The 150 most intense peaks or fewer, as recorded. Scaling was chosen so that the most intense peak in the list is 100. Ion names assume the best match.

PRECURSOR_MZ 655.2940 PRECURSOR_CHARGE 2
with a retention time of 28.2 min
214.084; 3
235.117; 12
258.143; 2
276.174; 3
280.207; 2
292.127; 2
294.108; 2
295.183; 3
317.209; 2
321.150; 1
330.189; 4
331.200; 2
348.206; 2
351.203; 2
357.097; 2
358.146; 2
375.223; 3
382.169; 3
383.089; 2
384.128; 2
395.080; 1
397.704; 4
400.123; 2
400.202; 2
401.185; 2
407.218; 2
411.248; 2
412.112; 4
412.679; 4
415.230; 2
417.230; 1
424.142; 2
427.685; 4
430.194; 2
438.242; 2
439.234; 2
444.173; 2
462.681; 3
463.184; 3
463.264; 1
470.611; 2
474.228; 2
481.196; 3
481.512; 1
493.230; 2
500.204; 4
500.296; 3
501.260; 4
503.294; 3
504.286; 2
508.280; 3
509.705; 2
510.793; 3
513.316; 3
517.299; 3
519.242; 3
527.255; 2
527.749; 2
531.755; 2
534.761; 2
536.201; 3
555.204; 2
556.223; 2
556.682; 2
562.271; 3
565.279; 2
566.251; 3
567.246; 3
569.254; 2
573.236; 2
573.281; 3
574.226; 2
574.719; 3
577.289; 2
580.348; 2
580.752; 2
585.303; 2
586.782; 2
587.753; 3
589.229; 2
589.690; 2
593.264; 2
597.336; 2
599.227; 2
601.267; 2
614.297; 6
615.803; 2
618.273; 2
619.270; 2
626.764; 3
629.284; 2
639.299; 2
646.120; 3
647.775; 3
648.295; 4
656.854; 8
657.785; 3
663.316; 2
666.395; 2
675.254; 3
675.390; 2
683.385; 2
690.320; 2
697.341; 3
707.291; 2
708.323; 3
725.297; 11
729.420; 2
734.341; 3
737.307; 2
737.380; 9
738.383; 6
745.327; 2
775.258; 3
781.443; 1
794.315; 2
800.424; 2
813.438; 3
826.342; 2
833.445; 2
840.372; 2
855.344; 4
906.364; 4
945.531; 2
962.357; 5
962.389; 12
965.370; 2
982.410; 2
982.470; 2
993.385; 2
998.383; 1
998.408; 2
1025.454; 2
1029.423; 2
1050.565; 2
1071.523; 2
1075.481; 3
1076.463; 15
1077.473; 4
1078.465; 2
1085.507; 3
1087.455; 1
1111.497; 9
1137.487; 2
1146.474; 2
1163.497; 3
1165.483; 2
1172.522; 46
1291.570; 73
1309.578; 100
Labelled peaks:
- y_3 +GFK, 351.203
- y_4 +S, 438.242
- y_5 +F, 585.303
- y_6 +C(+57.02), 745.327
- y_8 +GC(+57.02), 962.389
- y_9 +L, 1075.481
- y_10 +P, 1172.522
- b_2 +HP, 235.117
- b_3 +L, 348.206
- b_6 +GC(+57.02)C(+57.02), 725.297
- b_10, 1163.497
- y_2-H2O, 276.174
- y_7-H2O^2, 444.173
- b_3-H2O, 330.189
- b_6-H2O, 707.291
- b_7-H2O^2, 427.685
- b_9-H2O, 998.408
- b_10-H2O^2, 573.236
Proposed peptides: {"HPLGC(+57.02)C(+57.02)FSGFK": 0.99}
Monoisotopic mass: 1308.5743 Da | Precursor mass error: -0.7 ppm | Share of listed intensity explained: 18% | Bonds covered: 8 of 10 | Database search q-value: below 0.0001 | Organism: Caulobacter vibrioides | Residues whose order the peaks leave open: G4-C5, G9-F10

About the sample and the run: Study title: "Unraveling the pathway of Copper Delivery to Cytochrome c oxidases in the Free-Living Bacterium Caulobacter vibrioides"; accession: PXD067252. Material from Caulobacter vibrioides NA1000 was analysed. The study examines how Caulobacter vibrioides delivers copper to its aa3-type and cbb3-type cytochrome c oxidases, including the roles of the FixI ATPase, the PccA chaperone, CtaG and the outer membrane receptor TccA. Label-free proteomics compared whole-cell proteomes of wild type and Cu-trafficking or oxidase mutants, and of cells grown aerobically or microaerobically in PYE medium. The sample: strain: NA1000; material: whole cells. The digest was prepared with trypsin. The experiment used timsTOF Pro as its mass spectrometer.